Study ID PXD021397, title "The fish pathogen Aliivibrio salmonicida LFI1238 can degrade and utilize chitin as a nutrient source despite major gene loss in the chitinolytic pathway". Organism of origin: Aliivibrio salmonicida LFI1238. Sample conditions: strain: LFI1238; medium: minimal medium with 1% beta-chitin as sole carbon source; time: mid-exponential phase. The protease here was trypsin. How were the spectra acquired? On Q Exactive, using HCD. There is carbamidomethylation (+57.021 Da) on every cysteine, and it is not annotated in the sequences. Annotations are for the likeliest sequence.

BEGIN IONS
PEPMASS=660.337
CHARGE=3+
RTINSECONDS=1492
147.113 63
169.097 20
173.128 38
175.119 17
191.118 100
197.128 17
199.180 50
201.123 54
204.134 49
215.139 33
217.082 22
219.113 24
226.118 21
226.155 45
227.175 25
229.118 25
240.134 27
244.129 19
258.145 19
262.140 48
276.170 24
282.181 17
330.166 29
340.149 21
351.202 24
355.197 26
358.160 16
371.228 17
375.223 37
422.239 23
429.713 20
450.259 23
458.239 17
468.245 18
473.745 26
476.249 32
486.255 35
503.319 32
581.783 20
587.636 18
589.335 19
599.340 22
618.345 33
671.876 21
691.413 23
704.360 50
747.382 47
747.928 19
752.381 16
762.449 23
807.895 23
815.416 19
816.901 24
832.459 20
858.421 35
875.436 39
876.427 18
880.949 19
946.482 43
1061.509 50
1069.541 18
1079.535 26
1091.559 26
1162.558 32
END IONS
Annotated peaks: {"147.11": "y1+", "262.14": "y2+", "375.22": "y3+", "503.32": "y4+", "618.35": "y5+", "747.38": "y6+", "946.48": "y8+", "473.75": "y8++", "1061.51": "y9+", "1162.56": "y10+", "581.78": "y10++", "752.38": "y13++", "816.90": "y14++", "880.95": "y15++", "587.64": "y15+++", "219.11": "b2+", "476.25": "b4+", "589.34": "b5+", "704.36": "b6+", "244.13": "y2-H2O+", "858.42": "y7-NH3+", "429.71": "y7-NH3++", "807.90": "y14-H2O++", "458.24": "b4-H2O+", "191.12": "a2+", "197.13": "internal LT-H2O", "201.12": "internal LD-CO", "215.14": "internal LT", "217.08": "internal TD", "229.12": "internal LD", "240.13": "internal KE-H2O", "258.15": "internal KE", "276.17": "internal FK", "330.17": "internal DLT", "340.15": "internal ELD-H2O", "358.16": "internal ELD", "371.23": "internal KEL", "486.26": "internal KELD"}
Suggested sequence: AFKELDLTDAQEDKLDK
ID confidence: very strong, 99%
Could also be: none found
Modifications: none | Chemical formula: C86H139N21O32 | Calculated monoisotopic mass: 1977.9895 Da | Share of listed intensity explained: 64% | Bonds covered: 14 of 16 | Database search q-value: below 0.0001 | Measured neutral mass: 1977.989 Da | Order not fixed by the main ion series: A1-F2, A10-Q11